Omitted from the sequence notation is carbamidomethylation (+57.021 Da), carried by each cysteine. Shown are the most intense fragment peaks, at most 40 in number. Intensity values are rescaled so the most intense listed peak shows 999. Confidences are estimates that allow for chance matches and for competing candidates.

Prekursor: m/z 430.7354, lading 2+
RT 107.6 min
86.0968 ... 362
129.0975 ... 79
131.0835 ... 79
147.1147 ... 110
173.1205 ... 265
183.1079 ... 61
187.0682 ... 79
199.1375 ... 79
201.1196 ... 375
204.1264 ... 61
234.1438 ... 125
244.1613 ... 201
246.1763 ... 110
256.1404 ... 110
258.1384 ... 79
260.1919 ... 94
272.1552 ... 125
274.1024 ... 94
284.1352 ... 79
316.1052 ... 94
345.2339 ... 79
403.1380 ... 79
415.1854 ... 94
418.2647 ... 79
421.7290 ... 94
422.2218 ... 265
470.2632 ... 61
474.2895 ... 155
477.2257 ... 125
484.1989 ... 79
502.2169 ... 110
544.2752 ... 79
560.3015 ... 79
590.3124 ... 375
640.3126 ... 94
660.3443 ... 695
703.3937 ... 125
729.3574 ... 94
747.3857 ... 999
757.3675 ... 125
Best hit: LSGEEVVK (prob. 65%) / ISGEEVVK (prob. 30%)
Leucine and isoleucine cannot be told apart here.
Peaks accounted for, taking the likeliest candidate:
mz,ion
147.1147,y(1)
246.1763,y(2)
345.2339,y(3)
474.2895,y(4)
660.3443,y(6)
747.3857,y(7)
201.1196,b(2)
258.1384,b(3)
129.0975,y(1)-H2O
729.3574,y(7)-H2O
183.1079,b(2)-H2O
173.1205,a(2)
421.7290,p-H2O²⁺
422.2218,p-NH3²⁺
187.0682,int(GE)
199.1375,int(VV)
274.1024,int(SGE)
316.1052,int(GEE)
403.1380,int(SGEE)
86.0968,imm L/I

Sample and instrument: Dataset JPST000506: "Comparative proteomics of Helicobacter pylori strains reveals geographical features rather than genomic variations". Sample details: organism: Helicobacter pylori. Protease used: trypsin.